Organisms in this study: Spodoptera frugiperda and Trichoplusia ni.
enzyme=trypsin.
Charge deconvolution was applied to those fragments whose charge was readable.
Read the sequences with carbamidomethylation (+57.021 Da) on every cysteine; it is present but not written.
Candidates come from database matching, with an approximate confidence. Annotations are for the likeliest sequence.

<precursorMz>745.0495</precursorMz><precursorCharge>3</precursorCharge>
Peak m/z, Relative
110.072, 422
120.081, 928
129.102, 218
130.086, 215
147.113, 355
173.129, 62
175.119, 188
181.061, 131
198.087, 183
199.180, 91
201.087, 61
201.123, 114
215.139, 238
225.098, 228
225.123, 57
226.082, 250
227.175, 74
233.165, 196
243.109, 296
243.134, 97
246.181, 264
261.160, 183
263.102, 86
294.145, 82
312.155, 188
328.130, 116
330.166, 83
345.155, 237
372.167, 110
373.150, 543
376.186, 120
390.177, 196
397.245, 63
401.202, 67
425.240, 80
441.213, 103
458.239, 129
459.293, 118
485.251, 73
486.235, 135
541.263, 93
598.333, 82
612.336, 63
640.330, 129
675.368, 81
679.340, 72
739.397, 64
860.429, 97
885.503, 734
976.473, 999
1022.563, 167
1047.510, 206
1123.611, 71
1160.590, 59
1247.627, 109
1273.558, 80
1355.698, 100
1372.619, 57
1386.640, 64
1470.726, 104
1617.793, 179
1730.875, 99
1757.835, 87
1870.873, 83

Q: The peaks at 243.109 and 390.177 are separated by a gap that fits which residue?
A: Here the gap is 147.068, a match for phenylalanine (F) with its residue mass of 147.068.

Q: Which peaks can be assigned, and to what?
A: {"y1": 147.113, "y2": 246.181, "y3^2+": 173.129, "y4": 459.293, "y6": 675.368, "y8": 885.503, "y9": 1022.563, "y10": 1123.611, "y12": 1355.698, "y13": 1470.726, "y14": 1617.793, "y15": 1730.875, "b2": 243.109, "b3": 390.177, "y1-H2O": 129.102, "y1-NH3": 130.086, "b2-H2O": 225.098, "b2-NH3": 226.082, "b3-H2O": 372.167, "b3-NH3": 373.150, "b4-H2O": 485.251, "b4-NH3": 486.235, "b5-H2O": 598.333, "b7-H2O": 860.429, "b15-NH3": 1757.835, "b16-H2O": 1870.873, "int LL-CO": 199.180, "int LT": 215.139, "int LL": 227.175, "int FL-CO": 233.165, "int FL": 261.160, "int FD": 263.102, "int LTD-H2O": 312.155, "int LTD": 330.166, "int LFD": 376.186, "int PLTDN": 541.263, "int PLTDNV": 640.330, "immonium H": 110.072, "immonium F": 120.081}

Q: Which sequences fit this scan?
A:
* QNFLLFDMTTHPLTDNVVK, probability 99%

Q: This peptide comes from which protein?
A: Golgi phosphoprotein 3 homolog sauron (LOC118276348, A0A2H1WAF5, Spodoptera frugiperda), residues 179 to 197 (shared; other genes: 1).

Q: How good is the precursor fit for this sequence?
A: Calc. m/z 745.0489, error +0.8 ppm.